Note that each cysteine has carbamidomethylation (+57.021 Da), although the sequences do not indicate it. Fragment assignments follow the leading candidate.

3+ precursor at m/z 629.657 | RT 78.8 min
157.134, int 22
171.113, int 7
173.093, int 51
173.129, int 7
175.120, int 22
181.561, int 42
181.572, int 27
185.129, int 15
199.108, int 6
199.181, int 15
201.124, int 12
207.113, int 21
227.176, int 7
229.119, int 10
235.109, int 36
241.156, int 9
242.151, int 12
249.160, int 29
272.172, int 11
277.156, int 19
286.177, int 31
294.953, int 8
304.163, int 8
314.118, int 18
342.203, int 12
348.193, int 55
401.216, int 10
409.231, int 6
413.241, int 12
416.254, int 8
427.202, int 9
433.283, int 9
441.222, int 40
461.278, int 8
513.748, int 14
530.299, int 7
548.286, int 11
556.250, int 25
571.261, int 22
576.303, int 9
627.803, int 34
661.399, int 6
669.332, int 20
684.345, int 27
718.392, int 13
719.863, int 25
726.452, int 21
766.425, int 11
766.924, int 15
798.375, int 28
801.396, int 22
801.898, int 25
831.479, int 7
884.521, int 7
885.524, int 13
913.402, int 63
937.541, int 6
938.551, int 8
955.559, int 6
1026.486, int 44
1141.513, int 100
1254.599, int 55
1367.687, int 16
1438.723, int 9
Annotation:
y1: 175.120
y2: 304.163
y3: 441.222
y4: 556.250
y5: 669.332
y6: 798.375
y7: 913.402
y8: 1026.486
y8++: 513.748
y9: 1141.513
y9++: 571.261
y10: 1254.599
y10++: 627.803
y11: 1367.687
y11++: 684.345
y12: 1438.723
y12++: 719.863
y13++: 801.396
b2: 173.093
b3: 286.177
internal AI-CO: 157.134
internal AI: 185.129
internal LL-CO: 199.181
internal LD-CO: 201.124
internal YA-CO: 207.113
internal LL: 227.176
internal LD: 229.119
internal YA: 235.109
internal IY-CO: 249.160
internal IY: 277.156
internal LLD: 342.203
internal AIY: 348.193
internal ALLD: 413.241
internal IYAL: 461.278
y13++ isotope: 801.898
Match: TAIYALLDLDEIDHER
Chance of being right: 0.99
Not ruled out: none in contention
Calculated mass: 1885.9422 Da
Protein match: AP-2 complex subunit beta (APL1, P27351)
Observed mass: 1885.949 Da

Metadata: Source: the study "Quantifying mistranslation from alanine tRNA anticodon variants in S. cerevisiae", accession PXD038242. Sampled organism(s): Saccharomyces cerevisiae. The study measures how much alanine is wrongly incorporated into yeast proteins when cells express one of 57 alanine tRNAs with altered anticodons. Each strain carries a single-copy plasmid with one tRNA variant under doxycycline induction, and the proteome is analysed by LC-MS/MS to detect substitutions of the codon-specified amino acid by alanine. Experimental condition: material: cells; medium: medium lacking leucine and uracil. Digestion protease: trypsin. Acquisition: HCD on Orbitrap Eclipse.